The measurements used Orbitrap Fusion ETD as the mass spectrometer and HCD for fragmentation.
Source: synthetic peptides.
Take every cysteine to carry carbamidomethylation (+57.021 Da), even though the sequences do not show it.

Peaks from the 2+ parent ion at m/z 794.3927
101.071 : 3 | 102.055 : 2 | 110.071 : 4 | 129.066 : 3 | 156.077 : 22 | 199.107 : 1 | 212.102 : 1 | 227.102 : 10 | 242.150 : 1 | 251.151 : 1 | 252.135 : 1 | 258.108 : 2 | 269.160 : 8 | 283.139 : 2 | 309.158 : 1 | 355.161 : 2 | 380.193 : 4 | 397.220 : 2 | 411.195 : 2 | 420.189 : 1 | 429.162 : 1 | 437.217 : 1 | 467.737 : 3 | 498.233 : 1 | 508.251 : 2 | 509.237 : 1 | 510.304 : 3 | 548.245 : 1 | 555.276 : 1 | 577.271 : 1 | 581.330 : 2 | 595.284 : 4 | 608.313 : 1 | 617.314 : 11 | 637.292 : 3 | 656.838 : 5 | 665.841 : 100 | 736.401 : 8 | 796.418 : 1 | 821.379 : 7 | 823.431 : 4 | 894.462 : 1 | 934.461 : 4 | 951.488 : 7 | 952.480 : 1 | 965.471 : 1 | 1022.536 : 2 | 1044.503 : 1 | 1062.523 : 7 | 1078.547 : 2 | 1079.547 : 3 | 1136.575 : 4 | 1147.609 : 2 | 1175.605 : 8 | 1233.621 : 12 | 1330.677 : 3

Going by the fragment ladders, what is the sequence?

For precursor m/z 794.3927 and charge 2+: neutral mass 1586.771 Da.

Here is the y series, read from the C-terminus and starting from water plus a proton (19.018):
y1 156.077: +137.059 = H
y2 269.160: +113.083 = L/I
y3 397.220: +128.060 = Q
y4 510.304: +113.084 = L/I
y6 736.401: +226.097 = a gap (could be E + P, in either order)
y7 823.431: +87.030 = S
y8 894.462: +71.031 = A
y9 951.488: +57.026 = G
y10 1022.536: +71.048 = A
y11 1079.547: +57.011 = G
y12 1136.575: +57.028 = G
y13 1233.621: +97.046 = P
y14 1330.677: +97.056 = P
The gap from the last y ion to the whole peptide (MH+) is 257.10, which corresponds to a gap (could be A + W, or C(+57.02) + P, or E + Q, in either order)

For the b series, read from the N-terminus and start from a proton (1.007):
b? 129.066: +128.059 = a gap (could be Q, or A + G, in either order)
b? 258.108: +129.042 = E
b? 355.161: +97.053 = P
b? 509.237: +154.076 = a gap (could be G + P, in either order)
b? 637.292: +128.055 = a gap (could be Q, or A + G, in either order)

Sequence with mass gaps: {128.059}EPPGGAGAS{226.097}LQLH. Mass does not tell L from I, so L stands for either.

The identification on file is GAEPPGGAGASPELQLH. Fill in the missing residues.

The gap of 128.059 is GA, calculated 128.059.
The gap of 226.097 is PE, calculated 226.095.
Its calculated mass is 1586.769 Da, and the precursor gives 1586.771.

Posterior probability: 99%
Fragment annotation: [(101.071, "a2"), (102.055, "imm. E"), (110.071, "imm. H"), (129.066, "b2"), (156.077, "y1"), (199.107, "EP-CO internal"), (212.102, "PGG internal"), (227.102, "EP internal"), (242.150, "LQ internal"), (251.151, "y2-H2O"), (252.135, "PPG internal"), (258.108, "b3"), (269.160, "y2"), (283.139, "PGGA internal"), (309.158, "PPGG internal"), (355.161, "b4"), (380.193, "y3-NH3"), (397.220, "y3"), (411.195, "PGGAGA internal"), (437.217, "PPGGAG internal"), (467.737, "y9-NH3²⁺"), (509.237, "b6"), (510.304, "y4"), (548.245, "b7-H2O"), (581.330, "PELQL internal"), (608.313, "y13-H2O²⁺"), (617.314, "y13²⁺"), (637.292, "b8"), (656.838, "y14-H2O²⁺"), (665.841, "y14²⁺"), (736.401, "y6"), (823.431, "y7"), (894.462, "y8"), (934.461, "y9-NH3"), (951.488, "y9"), (952.480, "y9 isotope"), (1022.536, "y10"), (1062.523, "y11-NH3"), (1079.547, "y11"), (1136.575, "y12"), (1233.621, "y13"), (1330.677, "y14")]